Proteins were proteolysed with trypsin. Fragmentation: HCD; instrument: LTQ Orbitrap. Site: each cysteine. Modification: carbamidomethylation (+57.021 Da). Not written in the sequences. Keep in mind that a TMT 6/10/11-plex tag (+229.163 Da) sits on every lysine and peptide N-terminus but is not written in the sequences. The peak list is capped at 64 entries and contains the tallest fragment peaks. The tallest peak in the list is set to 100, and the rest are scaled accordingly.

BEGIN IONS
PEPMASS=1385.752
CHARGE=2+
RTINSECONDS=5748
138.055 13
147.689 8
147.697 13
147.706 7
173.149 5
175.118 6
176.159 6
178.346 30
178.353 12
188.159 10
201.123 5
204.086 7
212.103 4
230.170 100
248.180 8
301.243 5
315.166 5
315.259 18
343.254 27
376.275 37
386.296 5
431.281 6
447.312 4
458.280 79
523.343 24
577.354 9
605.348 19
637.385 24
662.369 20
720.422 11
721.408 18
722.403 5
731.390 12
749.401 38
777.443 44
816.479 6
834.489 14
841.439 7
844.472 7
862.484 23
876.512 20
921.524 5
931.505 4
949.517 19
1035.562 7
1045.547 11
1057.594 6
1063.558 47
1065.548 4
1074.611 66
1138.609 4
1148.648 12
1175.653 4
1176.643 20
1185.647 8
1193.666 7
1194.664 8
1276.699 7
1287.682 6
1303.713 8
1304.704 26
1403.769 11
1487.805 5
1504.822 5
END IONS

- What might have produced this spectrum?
  LDFGSLSNLQVTQPTVGM[Oxidation]NFK (90%)

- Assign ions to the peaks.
  376.28	y1
523.34	y2
637.39	y3
841.44	y5
1138.61	y8
343.25	b1
458.28	b2
605.35	b3
662.37	b4
749.40	b5
862.48	b6
949.52	b7
1063.56	b8
1176.64	b9
1304.70	b10
1403.77	b11
1504.82	b12
720.42	y4-CH4SO
777.44	y5-CH4SO
876.51	y6-CH4SO
1074.61	y8-CH4SO
1303.71	y10-CH4SO
731.39	b5-H2O
844.47	b6-H2O
931.51	b7-H2O
1045.55	b8-H2O
1287.68	b10-NH3
315.26	a1
577.35	a3
721.41	a5
834.49	a6
921.52	a7
1035.56	a8
1148.65	a9
1276.70	a10
201.12	internal SL
315.17	internal LSN
230.17	tag ion